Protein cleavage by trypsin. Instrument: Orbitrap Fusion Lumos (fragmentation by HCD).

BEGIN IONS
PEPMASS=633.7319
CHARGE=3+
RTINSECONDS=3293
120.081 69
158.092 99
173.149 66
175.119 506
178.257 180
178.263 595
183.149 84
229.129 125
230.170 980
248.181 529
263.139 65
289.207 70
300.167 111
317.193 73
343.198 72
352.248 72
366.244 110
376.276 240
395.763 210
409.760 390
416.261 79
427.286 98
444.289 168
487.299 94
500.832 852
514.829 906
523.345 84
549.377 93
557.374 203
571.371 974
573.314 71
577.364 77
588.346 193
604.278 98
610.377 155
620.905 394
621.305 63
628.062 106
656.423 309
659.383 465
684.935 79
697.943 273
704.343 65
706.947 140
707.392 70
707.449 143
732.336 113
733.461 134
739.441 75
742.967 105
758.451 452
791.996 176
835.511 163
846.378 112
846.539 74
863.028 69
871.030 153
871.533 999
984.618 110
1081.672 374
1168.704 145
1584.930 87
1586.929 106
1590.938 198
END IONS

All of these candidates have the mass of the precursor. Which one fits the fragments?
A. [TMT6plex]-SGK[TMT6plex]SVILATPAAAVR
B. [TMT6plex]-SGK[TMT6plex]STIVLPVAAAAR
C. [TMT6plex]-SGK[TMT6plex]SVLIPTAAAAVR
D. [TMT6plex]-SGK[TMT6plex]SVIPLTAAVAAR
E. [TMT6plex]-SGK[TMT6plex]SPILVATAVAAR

Pick E, [TMT6plex]-SGK[TMT6plex]SPILVATAVAAR.

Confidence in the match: near certain, 99%
Assignments:
158.09	y1-NH3
175.12	y1
229.13	y2-NH3
230.17	cleaved tag
289.21	a1
300.17	y3-NH3
317.19	y3
343.20	int VATA
366.24	b3(2+)
409.76	b4(2+)
416.26	y4
487.30	y5
514.83	b6(2+)
571.37	b7(2+)
588.35	y6
620.91	b8(2+)
628.06	parent-NH3(3+)
656.42	b9(2+)
659.38	y7
697.94	b10-H2O(2+)
706.95	b10(2+)
707.45	b10(2+) 13C
733.46	b11-H2O(2+)
758.45	y8
792.00	b12(2+)
871.53	y9
984.62	y10
1081.67	y11
1168.70	y12